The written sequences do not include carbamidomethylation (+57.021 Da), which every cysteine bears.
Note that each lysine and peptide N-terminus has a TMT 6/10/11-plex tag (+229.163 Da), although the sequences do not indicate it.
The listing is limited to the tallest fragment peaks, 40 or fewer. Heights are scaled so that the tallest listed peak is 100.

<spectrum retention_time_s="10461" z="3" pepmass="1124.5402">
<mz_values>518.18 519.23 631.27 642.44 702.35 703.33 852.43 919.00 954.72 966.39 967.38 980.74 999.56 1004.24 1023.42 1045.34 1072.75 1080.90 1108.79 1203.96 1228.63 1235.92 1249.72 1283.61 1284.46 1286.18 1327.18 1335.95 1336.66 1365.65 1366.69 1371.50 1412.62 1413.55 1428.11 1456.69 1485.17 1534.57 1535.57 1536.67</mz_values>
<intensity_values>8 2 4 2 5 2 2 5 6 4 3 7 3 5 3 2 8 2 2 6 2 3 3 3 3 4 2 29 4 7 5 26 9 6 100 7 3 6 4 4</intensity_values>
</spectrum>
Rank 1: CFSIDNPGYEPEVVAVHPGGDTVAIGGVDGN
Confidence in the match: almost certain
Other contenders: none
Mods: only the fixed ones; Monoisotopic mass: 3370.5979 Da; Error: +0.3 ppm; Share of listed intensity explained: 75%; Backbone bonds with an ion: 11 of 30; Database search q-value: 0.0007; Source protein: WD repeat-containing protein 1 (WDR1, O75083); Position in protein: 438-468; Termini: one end was not made by the enzyme; Order not fixed by the main ion series: C1-D5, P7-Y9, P11-V16, P18-T22, G27-N31
Matched peaks:
  518.18 y6
  631.27 y7
  702.35 y8
  703.33 y8 M+1
  852.43 b5
  966.39 b6
  980.74 y21++
  1228.63 y14
  1283.61 b9
  1284.46 b9 M+1
  1286.18 b22++
  1335.95 b23++
  1365.65 y15
  1366.69 y15 M+1
  1371.50 b24++
  1412.62 b10
  1413.55 b10 M+1
  1428.11 b25++
  1456.69 b26++

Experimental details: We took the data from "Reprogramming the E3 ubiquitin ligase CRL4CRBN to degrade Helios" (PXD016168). Material from Homo sapiens was analysed. The sample: run type: fraction series; strain: Jurkat; material: cells; health: T-cell acute lymphoblastic leukemia cell line; time: 4 hours; tmt channels: vehicle (DMSO) x3, ALV1 1 µM, ALV2 1 µM; fraction: 5. The protease here was trypsin. For these measurements the instrument was Orbitrap Fusion Lumos and fragmentation was done by CID. MS2 resolution: low (0.5 m/z tolerance).